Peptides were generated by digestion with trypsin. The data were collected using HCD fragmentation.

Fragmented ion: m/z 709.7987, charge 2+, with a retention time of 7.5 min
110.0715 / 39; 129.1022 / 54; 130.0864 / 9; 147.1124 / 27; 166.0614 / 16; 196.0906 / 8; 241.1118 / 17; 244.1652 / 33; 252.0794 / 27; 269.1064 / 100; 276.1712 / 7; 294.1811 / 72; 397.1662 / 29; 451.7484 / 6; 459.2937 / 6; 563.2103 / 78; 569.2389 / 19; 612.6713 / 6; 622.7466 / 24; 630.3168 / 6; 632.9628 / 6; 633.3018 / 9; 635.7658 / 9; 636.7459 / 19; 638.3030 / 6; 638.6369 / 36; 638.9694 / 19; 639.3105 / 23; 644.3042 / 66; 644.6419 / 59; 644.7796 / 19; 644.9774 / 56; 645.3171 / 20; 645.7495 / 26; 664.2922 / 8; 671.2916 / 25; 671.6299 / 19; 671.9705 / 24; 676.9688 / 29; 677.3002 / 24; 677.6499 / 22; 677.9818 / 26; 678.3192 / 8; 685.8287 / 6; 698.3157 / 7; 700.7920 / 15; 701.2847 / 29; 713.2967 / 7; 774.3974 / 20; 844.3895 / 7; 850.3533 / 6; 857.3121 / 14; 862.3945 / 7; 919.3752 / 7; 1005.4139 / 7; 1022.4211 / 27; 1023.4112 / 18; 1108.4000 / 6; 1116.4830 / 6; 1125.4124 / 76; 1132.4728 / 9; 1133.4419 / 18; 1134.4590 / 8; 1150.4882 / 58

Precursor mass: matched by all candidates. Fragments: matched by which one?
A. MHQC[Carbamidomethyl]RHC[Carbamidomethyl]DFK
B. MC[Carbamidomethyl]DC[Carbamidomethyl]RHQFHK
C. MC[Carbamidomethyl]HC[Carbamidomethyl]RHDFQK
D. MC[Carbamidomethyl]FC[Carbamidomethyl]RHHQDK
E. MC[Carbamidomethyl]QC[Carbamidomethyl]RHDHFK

A, that is, MHQC[Carbamidomethyl]RHC[Carbamidomethyl]DFK. Compare the matched b and y ions: 13 for A, 2 for B, 2 for C, 2 for D and 5 for E.

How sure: 99%
Peak labels: 110.07: imm(H); 129.10: y1-H2O; 130.09: y1-NH3; 147.11: y1; 241.11: a2; 269.11: b2; 276.17: y2-H2O; 294.18: y2; 397.17: b3; 563.21: b8++; 569.24: y4; 635.77: y9-NH3++; 636.75: b9++; 700.79: prec-H2O++; 701.28: prec-NH3++; 713.30: b5; 844.39: y6-H2O; 850.35: b6; 862.39: y6; 1022.42: y7; 1125.41: b8; 1132.47: y8-H2O; 1150.49: y8